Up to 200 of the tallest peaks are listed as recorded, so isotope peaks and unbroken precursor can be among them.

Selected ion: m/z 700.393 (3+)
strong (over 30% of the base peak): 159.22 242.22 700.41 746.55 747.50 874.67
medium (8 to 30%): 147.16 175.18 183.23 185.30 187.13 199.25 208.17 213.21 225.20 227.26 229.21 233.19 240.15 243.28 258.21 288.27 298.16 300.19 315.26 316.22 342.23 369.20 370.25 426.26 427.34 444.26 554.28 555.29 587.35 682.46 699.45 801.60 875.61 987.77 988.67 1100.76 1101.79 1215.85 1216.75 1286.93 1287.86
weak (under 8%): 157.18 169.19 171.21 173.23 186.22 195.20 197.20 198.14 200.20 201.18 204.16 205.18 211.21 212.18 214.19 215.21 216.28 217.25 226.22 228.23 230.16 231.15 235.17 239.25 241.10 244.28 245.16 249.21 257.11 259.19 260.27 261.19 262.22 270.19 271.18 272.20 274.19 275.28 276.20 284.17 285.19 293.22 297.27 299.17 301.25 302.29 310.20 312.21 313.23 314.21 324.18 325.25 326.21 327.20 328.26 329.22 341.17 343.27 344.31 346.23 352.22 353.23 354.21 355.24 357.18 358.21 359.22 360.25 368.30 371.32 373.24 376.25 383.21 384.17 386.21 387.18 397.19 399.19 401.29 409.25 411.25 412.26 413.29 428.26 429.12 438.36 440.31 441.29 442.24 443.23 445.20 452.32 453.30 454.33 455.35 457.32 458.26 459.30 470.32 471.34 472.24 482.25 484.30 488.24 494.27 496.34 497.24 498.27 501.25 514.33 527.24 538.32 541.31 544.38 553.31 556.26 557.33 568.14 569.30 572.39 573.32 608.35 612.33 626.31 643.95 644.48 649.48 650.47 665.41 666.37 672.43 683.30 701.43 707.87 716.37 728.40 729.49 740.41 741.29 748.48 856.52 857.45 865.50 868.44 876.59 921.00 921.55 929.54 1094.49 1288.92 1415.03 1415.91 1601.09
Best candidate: LQQEWQADLLKPTFLLR (almost certain, 99%)
Modified residues: none
Explained intensity: 30%
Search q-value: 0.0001
Source protein: Uncharacterized protein LOC551541 (551541, A0A7M7TFZ7)
Residues: 68-84
Species: Apis mellifera
Precursor neutral mass: 2098.157 Da
Peaks accounted for: Imm-W (159.22), y1 (175.18), b2-NH3 (225.20), b2 (242.22), y2 (288.27), a3 (342.23), b3 (370.25), y3 (401.29), y5 (649.48), y6 (746.55), y6 isotope (747.50), y7 (874.67), y7 isotope (875.61), y8 (987.77), y8 isotope (988.67), y9 (1100.76), y9 isotope (1101.79), y10 (1215.85), y10 isotope (1216.75), y11 (1286.93), y11 isotope (1287.86), y12 (1415.03), y12 isotope (1415.91), y13 (1601.09)

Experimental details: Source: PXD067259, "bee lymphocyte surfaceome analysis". The sample was sourced from Apis mellifera. Proteolysis was carried out with trypsin. Acquired on Orbitrap Exploris 240 with HCD. Fragment m/z values are accurate only to about 0.5.